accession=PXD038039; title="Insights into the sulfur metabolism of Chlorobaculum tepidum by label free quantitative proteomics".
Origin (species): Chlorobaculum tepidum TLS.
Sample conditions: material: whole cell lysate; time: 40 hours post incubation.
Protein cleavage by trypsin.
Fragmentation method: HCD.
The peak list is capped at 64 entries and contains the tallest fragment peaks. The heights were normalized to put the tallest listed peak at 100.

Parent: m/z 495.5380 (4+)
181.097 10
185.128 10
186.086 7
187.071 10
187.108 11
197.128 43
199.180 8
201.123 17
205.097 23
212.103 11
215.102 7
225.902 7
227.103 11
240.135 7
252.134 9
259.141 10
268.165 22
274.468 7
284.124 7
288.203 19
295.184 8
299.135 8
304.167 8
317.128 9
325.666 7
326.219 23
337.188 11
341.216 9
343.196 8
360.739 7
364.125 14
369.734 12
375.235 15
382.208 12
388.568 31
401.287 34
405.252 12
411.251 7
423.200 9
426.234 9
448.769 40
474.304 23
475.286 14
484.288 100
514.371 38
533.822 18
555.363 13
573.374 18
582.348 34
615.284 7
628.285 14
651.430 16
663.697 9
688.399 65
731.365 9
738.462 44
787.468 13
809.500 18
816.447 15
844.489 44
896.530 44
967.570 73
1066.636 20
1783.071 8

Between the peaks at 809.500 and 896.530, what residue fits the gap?
It works out to 87.030, which fits serine (S) (residue mass 87.032).

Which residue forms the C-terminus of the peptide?
Arginine (R).

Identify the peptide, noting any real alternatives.
IKSVTTGEPVASASHILIR
Match confidence: 99%
Competing matches: none found

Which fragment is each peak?
288.203 [y_2+], 401.287 [y_3+], 514.371 [y_4+], 651.430 [y_5+], 326.219 [y_5++], 738.462 [y_6+], 369.734 [y_6++], 809.500 [y_7+], 405.252 [y_7++], 896.530 [y_8+], 448.769 [y_8++], 967.570 [y_9+], 484.288 [y_9++], 1066.636 [y_10+], 533.822 [y_10++], 582.348 [y_11++], 388.568 [y_11+++], 816.447 [b_8+], 475.286 [y_9-H2O++], 187.071 [internal GE], 187.108 [internal SV], 197.128 [internal PV], 201.123 [internal VT], 227.103 [internal EP], 268.165 [internal PVA], 284.124 [internal GEP], 426.234 [internal PVASA]
Further peaks fit a co-eluting peptide: FGVDVVSIR [z=2] - 205.097 [b_2+], 304.167 [b_3+], 375.235 [y_3+], 474.304 [y_4+], 573.374 [y_5+], 688.399 [y_6+], 787.468 [y_7+], 844.489 [y_8+]